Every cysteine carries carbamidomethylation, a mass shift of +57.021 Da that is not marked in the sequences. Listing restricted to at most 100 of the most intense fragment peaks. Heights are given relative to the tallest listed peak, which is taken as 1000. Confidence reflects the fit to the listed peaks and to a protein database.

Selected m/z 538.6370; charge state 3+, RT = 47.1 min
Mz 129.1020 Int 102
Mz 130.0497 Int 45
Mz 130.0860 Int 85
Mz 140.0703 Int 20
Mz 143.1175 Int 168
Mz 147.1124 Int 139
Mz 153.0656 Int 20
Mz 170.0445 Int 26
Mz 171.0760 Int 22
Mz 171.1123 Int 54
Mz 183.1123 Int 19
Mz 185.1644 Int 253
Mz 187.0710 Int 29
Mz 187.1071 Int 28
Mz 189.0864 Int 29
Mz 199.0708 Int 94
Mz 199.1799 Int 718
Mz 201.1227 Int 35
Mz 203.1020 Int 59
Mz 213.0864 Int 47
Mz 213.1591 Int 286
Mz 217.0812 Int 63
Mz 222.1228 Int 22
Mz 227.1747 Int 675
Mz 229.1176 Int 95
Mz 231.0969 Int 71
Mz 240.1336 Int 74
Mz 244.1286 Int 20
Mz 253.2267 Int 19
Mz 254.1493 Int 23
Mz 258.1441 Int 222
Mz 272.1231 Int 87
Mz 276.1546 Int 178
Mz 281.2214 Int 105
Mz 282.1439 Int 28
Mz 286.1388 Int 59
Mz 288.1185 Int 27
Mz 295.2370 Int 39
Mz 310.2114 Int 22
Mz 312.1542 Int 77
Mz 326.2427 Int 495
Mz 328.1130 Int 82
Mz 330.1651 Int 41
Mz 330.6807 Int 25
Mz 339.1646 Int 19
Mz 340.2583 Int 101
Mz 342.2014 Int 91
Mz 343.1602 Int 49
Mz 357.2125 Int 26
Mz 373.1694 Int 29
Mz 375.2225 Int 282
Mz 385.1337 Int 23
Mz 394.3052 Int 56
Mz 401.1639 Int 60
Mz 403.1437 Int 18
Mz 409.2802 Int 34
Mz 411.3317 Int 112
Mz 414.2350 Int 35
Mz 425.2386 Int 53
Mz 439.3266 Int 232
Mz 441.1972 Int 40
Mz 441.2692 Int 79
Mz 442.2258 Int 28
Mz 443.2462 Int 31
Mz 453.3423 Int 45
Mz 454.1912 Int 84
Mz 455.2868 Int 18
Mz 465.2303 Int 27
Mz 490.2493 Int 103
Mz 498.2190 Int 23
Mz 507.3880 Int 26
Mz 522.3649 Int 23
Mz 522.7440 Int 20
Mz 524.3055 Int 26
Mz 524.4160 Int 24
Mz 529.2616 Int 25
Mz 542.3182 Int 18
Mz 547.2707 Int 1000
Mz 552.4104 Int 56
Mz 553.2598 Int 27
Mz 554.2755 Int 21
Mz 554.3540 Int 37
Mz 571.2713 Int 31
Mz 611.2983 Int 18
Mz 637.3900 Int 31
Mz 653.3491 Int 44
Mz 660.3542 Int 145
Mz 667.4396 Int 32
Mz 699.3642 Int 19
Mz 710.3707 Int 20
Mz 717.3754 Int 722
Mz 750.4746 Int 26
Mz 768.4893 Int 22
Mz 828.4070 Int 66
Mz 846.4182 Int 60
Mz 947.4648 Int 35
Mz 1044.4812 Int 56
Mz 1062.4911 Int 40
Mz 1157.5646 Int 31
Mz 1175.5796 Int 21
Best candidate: ILVLLDTEGLGDVEK
ID confidence: 99%
Calculated mass: 1612.8924 Da | Precursor error: -2.0 ppm | Intensity explained: 84% | Backbone bonds with an ion: 13 of 14 | Source protein: Guanylate-binding protein 1 (GBP1, P32455) | Species: Homo sapiens | Measured neutral mass: 1612.889 Da | Order taken from the database: none
Identified fragments: 547.2707: y5+ | 717.3754: y7+ | 199.1799: a2+ | 227.1747: b2+ | 326.2427: b3+ | 213.1591: internal LV | 375.2225: y3+ | 185.1644: internal LV-CO | 439.3266: b4+ | 258.1441: y2-H2O+ | 276.1546: y2+ | 143.1175: internal GL-CO | 660.3542: y6+ | 147.1124: y1+ | 411.3317: a4+ | 490.2493: y4+ | 129.1020: y1-H2O+ | 229.1176: internal LD | 199.0708: internal DT-H2O | 342.2014: internal LLD | 272.1231: internal GDV | 130.0860: y1-NH3+ | 441.2692: internal VLLD | 312.1542: internal LDT-H2O | 231.0969: internal TE | 828.4070: y8-H2O+ | 217.0812: internal DT | 846.4182: y8+ | 401.1639: internal GDVE | 286.1388: internal LGD | 203.1020: internal TE-CO | 1044.4812: y10-H2O+ | 552.4104: b5+ | 171.1123: internal GL | 343.1602: internal GLGD | 213.0864: internal TE-H2O | 330.1651: internal LDT | 1062.4911: y10+ | 201.1227: internal LD-CO | 947.4648: y9+ | 667.4396: b6+ | 1157.5646: y11-H2O+ | 443.2462: internal LLDT | 189.0864: internal DT-CO | 187.0710: internal EG | 288.1185: internal TEG | 465.2303: y9-H2O++ | 750.4746: b7-H2O+ | 357.2125: y3-H2O+ | 330.6807: y6++ | 529.2616: y5-H2O+ | 524.4160: a5+ | 768.4893: b7+ | 1175.5796: y11+ | 522.7440: y10-H2O++ | 699.3642: y7-H2O+ | 403.1437: internal DTEG

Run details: The sample under study is from Homo sapiens. The experiment used HCD for fragmentation.